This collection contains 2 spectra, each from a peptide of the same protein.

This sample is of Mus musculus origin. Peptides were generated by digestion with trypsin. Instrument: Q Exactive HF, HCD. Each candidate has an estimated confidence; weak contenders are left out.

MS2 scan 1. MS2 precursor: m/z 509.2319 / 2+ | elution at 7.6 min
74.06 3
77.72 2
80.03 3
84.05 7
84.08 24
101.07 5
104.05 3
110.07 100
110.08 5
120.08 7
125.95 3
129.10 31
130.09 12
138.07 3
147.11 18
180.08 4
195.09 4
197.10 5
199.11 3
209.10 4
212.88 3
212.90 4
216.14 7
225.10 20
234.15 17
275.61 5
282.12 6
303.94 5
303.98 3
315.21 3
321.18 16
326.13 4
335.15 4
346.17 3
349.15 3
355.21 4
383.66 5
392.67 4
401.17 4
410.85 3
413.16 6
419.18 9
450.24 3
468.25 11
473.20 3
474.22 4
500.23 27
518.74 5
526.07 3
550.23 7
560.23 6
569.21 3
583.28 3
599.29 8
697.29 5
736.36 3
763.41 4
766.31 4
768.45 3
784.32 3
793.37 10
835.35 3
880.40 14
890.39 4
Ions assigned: 147.11 = y1 | 234.15 = y2 | 321.18 = y3 | 468.25 = y4 | 599.29 = y5 | 736.36 = y6 | 793.37 = y7 | 880.40 = y8 | 225.10 = b2 | 282.12 = b3 | 419.18 = b4 | 550.23 = b5 | 275.61 = b5^2 | 697.29 = b6 | 349.15 = b6^2 | 784.32 = b7 | 392.67 = b7^2 | 129.10 = y1-18 | 130.09 = y1-17 | 216.14 = y2-18 | 450.24 = y4-18 | 401.17 = b4-18 | 766.31 = b7-18 | 383.66 = b7-18^2 | 197.10 = a2 | 500.23 = precursor-18^2 | 195.09 = internal-GH | 326.13 = internal-GHM | 413.16 = internal-SGHM | 473.20 = internal-GHMF | 84.08 = imm(K-17) | 104.05 = imm(M) | 110.07 = imm(H) | 120.08 = imm(F)
Best candidate: HSGHMFSSK
Confidence: secure, 99%

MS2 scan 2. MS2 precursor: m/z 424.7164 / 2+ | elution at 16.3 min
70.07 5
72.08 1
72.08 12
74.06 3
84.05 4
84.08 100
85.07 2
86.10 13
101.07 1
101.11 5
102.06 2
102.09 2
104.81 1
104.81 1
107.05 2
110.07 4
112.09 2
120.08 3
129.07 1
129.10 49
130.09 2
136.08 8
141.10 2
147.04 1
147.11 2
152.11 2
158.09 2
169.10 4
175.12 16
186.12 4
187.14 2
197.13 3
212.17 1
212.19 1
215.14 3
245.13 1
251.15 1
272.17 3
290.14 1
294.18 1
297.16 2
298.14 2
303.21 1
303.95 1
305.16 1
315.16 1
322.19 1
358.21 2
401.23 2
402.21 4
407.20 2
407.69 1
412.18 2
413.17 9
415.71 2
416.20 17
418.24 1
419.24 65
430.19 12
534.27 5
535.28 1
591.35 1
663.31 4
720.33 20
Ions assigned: 175.12 = y1 | 322.19 = y2 | 419.24 = y3 | 534.27 = y4 | 663.31 = y5 | 720.33 = y6 | 186.12 = b2 | 315.16 = b3 | 430.19 = b4 | 158.09 = y1-17 | 305.16 = y2-17 | 401.23 = y3-18 | 402.21 = y3-17 | 169.10 = b2-17 | 297.16 = b3-18 | 298.14 = b3-17 | 412.18 = b4-18 | 413.17 = b4-17 | 101.11 = a1 | 415.71 = precursor-18^2 | 416.20 = precursor-17^2 | 245.13 = internal-PF | 70.07 = imm(P) | 84.05 = imm(E-18) | 84.08 = imm(K-17) | 102.06 = imm(E) | 112.09 = imm(R-17) | 120.08 = imm(F)
Best candidate: KGEDPFR
Confidence: secure, 99%

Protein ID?
AMP deaminase 1 (Ampd1, Q3V1D3).

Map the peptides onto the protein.
KGEDPFR (188-194), HSGHMFSSK (516-524).

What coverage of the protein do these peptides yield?
The sequence coverage is 16 of 745 residues, equal to 2%.